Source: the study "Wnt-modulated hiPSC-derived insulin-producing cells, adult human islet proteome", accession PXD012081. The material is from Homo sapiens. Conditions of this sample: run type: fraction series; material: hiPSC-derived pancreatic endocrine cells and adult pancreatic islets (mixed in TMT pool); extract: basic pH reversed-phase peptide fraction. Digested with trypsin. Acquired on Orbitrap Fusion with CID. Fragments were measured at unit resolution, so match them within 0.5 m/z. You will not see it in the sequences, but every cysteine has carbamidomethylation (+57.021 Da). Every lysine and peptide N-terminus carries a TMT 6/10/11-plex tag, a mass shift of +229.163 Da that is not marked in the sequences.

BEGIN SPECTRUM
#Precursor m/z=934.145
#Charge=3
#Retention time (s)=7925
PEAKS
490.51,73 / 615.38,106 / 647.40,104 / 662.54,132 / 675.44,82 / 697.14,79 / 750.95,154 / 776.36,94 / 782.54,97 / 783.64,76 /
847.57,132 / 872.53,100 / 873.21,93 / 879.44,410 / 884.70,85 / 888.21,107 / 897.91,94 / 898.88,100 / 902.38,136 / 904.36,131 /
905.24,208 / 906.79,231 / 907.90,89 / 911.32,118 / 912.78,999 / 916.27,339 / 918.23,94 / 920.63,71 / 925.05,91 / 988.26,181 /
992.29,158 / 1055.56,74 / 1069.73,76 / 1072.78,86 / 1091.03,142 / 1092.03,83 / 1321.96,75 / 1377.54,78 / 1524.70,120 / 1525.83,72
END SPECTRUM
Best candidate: M[Oxidation]KPWFEVGDEN[Deamidated]SGWSAQK
Confidence: 0.55
Not ruled out: MKP[Oxidation]WFEVGDEN[Deamidated]SGWSAQK, probability 0.10; M[Oxidation]KPWFEVGDENSGWSAQK at M+1, probability 0.10
Observed mass: 2799.413 Da
Fragment assignments, taking the likeliest candidate: {"905.24": "y6", "992.29": "y7", "647.40": "b6(2+)", "697.14": "b7(2+)", "782.54": "b9(2+)", "847.57": "b10(2+)", "1069.73": "b14(2+)", "888.21": "y6-17"}